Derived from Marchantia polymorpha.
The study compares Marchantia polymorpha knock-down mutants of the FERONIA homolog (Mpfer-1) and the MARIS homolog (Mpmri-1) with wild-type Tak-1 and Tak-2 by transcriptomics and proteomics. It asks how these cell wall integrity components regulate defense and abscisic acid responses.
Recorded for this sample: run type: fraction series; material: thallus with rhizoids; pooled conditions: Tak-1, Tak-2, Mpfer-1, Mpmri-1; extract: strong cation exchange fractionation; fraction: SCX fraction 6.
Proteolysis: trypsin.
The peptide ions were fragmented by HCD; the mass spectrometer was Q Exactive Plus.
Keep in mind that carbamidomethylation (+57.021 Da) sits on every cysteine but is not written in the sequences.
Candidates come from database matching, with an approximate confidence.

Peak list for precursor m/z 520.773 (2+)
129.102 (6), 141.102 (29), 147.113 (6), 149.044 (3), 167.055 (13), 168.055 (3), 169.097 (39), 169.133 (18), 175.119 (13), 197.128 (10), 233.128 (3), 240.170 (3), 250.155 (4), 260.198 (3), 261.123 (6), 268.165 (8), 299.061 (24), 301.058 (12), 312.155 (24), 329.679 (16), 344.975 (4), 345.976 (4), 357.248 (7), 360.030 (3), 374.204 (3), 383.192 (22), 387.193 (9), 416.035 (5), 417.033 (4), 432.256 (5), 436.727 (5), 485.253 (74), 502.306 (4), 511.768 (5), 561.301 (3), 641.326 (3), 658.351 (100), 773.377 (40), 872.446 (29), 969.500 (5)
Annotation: y(1) +R = 175.119 | y(3) +KE = 432.256 | y(4) +E = 561.301 | y(5) +P = 658.351 | y(5)²⁺ = 329.679 | y(6) +D = 773.377 | y(6)²⁺ = 387.193 | y(7) +V = 872.446 | y(7)²⁺ = 436.727 | y(8) +P = 969.500 | y(8)²⁺ = 485.253 | b(2) +AP = 169.097 | b(3) +V = 268.165 | b(4) +D = 383.192 | y(5)-NH3 = 641.326 | b(3)-H2O = 250.155 | a(2) = 141.102 | a(3) = 240.170 | precursor-H2O²⁺ = 511.768 | internal-PV-CO = 169.133 | internal-PV = 197.128 | internal-PVD = 312.155
Rank 1: APVDPEKER (very high)
Mods: none; Formula: C44H73N13O16; Calculated monoisotopic mass: 1039.5298 Da; Residues the ladder does not order: K7-E8